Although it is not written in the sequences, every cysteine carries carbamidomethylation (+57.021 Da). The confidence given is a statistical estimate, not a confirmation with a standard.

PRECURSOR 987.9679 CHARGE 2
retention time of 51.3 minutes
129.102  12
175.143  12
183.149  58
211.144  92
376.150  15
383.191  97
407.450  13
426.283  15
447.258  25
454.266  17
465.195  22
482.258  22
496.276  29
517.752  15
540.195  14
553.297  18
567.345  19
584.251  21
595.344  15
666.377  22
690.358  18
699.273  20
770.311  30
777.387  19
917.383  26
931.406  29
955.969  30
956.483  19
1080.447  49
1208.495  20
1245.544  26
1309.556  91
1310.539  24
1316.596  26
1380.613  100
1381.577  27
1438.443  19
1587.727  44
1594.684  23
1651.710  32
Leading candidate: LPIGDVATQYFADRDM(+15.99)F
Confidence: very strong
Molecular formula: C89H131N21O28S
Theoretical neutral mass: 1973.9193 Da
Bonds covered: 13 of 16
Source protein: T-complex protein 1 subunit eta (CCT7, Q99832)
Measured neutral mass: 1973.921 Da
Order not shown by the fragments: R14-F17
Ions assigned:
129.102  12 = ?
175.143  12 = ?
183.149  58 = a2
211.144  92 = b2
376.150  15 = ?
383.191  97 = internal PIGD
407.450  13 = ?
426.283  15 = ?
447.258  25 = ?
454.266  17 = ?
465.195  22 = ?
482.258  22 = internal PIGDV
496.276  29 = b5
517.752  15 = ?
540.195  14 = ?
553.297  18 = internal PIGDVA
567.345  19 = ?
584.251  21 = y4
595.344  15 = b6
666.377  22 = b7
690.358  18 = ?
699.273  20 = y5
770.311  30 = y6
777.387  19 = ?
917.383  26 = y7
931.406  29 = y16++
955.969  30 = precursor-CH4SO++
956.483  19 = ?
1080.447  49 = y8
1208.495  20 = y9
1245.544  26 = ?
1309.556  91 = y10
1310.539  24 = ?
1316.596  26 = y11-CH4SO
1380.613  100 = y11
1381.577  27 = ?
1438.443  19 = ?
1587.727  44 = ?
1594.684  23 = y13
1651.710  32 = y14

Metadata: The sample analysed here came from Homo sapiens. Spectra were acquired by HCD fragmentation.